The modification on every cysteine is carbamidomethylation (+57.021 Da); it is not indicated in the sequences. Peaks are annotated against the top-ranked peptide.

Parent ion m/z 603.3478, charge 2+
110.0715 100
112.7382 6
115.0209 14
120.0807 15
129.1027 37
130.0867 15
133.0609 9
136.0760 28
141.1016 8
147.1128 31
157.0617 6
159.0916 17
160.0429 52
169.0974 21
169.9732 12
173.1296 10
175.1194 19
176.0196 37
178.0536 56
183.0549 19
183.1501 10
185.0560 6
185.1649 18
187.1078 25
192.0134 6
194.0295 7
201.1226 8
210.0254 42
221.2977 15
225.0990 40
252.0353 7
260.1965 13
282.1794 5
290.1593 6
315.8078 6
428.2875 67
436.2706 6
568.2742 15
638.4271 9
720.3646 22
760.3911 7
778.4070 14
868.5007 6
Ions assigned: 110.0715 imm(H), 428.2875 y4, 225.0990 b2, 129.1027 y1-H2O, 147.1128 y1, 568.2742 b5, 130.0867 y1-NH3, 778.4070 b7, 260.1965 y2, 638.4271 y6, 760.3911 b7-H2O, 868.5007 y8, 282.1794 int IPA
Best hit: HSLTEPIPALK - firm
Chemical formula: C55H92N14O16; Theoretical neutral mass: 1204.6816 Da; Cleavages seen: 6 of 10; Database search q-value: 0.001; Observed mass: 1204.681 Da

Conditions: The digestion used trypsin. The peptides were measured on Orbitrap Fusion. Fragment m/z values are singly charged equivalents where a charge could be assigned, and as recorded otherwise.